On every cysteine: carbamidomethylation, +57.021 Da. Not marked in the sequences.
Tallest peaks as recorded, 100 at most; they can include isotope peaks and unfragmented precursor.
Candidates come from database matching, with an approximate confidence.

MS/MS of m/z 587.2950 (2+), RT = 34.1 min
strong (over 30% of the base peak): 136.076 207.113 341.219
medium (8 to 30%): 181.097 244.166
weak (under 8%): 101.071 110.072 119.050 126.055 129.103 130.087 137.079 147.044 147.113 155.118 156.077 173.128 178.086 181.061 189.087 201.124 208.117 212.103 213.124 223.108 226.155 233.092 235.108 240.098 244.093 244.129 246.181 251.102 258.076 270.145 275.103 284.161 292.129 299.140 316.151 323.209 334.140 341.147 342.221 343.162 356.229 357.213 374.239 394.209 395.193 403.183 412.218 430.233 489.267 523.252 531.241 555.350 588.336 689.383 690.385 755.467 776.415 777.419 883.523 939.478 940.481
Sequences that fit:
1. AYYSTVDQVK (prob. 0.99)
PTMs: none | Calculated monoisotopic mass: 1172.5714 Da | Mass error: +3.5 ppm | Protein match: Ceruloplasmin (CP, F6PQ46) | Position in protein: 876-885 | Measured neutral mass: 1172.575 Da | Specificity: one end was not made by the enzyme | Order not fixed by the main ion series: A1-Y2, T5-V6
Peak annotations: y1 = 147.11, y2 = 246.18, y3 = 374.24, y4 = 489.27, y6 = 689.38, y7 = 776.42, y8 = 939.48, b2 = 235.11, y1-18 = 129.10, y1-17 = 130.09, y3-18 = 356.23, y3-17 = 357.21, a2 = 207.11, internal-TV-28 = 173.13, internal-ST = 189.09, internal-TV = 201.12, internal-YS-28 = 223.11, internal-YS-18 = 233.09, internal-DQ = 244.09, internal-YS = 251.10, internal-TVD = 316.15, internal-VDQ = 343.16, internal-STVD = 403.18, immonium Q = 101.07, immonium Y = 136.08, immonium Y 13C = 137.08, a2 13C = 208.12, y6 13C = 690.39, y7 13C = 777.42, y8 13C = 940.48

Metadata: Taxonomy: Equus caballus. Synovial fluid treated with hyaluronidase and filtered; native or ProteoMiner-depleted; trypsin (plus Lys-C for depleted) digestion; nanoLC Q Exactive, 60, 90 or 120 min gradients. Peptides were generated by digestion with trypsin. The instrument was Q Exactive.